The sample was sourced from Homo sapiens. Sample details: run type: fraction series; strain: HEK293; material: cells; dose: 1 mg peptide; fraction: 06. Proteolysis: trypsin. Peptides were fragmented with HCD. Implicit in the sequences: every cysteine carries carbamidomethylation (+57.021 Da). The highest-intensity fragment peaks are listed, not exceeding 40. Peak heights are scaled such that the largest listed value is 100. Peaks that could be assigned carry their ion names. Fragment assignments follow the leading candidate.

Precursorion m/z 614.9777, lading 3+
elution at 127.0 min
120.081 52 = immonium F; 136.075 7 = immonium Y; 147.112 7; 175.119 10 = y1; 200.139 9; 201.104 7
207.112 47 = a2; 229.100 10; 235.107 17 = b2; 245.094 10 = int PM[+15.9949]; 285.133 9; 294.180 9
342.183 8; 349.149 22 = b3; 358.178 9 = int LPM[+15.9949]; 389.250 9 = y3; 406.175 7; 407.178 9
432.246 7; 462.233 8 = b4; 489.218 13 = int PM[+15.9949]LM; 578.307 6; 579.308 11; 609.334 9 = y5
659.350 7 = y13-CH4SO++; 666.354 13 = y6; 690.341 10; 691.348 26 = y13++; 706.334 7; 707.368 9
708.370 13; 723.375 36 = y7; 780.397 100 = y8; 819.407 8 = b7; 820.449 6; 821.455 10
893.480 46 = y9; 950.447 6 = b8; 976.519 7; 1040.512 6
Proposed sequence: SFNLPM[+15.9949]LMLGGGGYTIR [0.60]; else SFNLPMLM[+15.9949]LGGGGYTIR [0.40]
Positional isomers that this scan does not fully resolve.
Protein match: Histone deacetylase 1 (HDAC1, Q13547) | Location: 290-306 | Species: Homo sapiens